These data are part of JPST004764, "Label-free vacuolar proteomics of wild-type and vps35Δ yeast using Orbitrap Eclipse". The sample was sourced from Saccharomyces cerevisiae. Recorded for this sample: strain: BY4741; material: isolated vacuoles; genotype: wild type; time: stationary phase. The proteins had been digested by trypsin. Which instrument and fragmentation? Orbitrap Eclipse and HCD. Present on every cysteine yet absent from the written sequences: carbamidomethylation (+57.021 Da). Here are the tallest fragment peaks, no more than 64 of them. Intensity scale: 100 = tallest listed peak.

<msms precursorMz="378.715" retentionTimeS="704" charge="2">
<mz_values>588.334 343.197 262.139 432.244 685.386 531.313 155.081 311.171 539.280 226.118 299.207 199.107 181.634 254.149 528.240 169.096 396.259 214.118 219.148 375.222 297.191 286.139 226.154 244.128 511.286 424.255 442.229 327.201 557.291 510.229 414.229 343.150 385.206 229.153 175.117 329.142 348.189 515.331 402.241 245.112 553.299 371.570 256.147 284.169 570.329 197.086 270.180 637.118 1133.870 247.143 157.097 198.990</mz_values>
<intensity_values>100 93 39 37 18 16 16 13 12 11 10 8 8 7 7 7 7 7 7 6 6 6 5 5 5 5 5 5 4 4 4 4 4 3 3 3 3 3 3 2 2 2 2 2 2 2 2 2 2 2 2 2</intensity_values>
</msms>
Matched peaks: 155.081 internal PG, 157.097 internal GV, 169.096 b2, 214.118 internal GVG, 226.118 b3, 244.128 y2-18, 245.112 y2-17, 254.149 internal PGV, 262.139 y2, 270.180 internal VGI, 286.139 internal GID, 311.171 internal PGVG, 327.201 internal GVGI, 343.197 y7^2+, 375.222 y3, 385.206 internal VGID, 414.229 y4-18, 424.255 internal PGVGI, 432.244 y4, 531.313 y5, 539.280 internal PGVGID, 588.334 y6, 685.386 y7
Likeliest peptide: APGVGIDK (confidence 0.99)
Modifications: none
Molecular formula: C33H57N9O11
Bond coverage: 6 of 7
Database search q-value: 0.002
Protein: Dolichol-phosphate mannosyltransferase (DPM1, P14020)
Protein's organism: Saccharomyces cerevisiae
Observed mass: 755.415 Da
Order taken from the database: D7-K8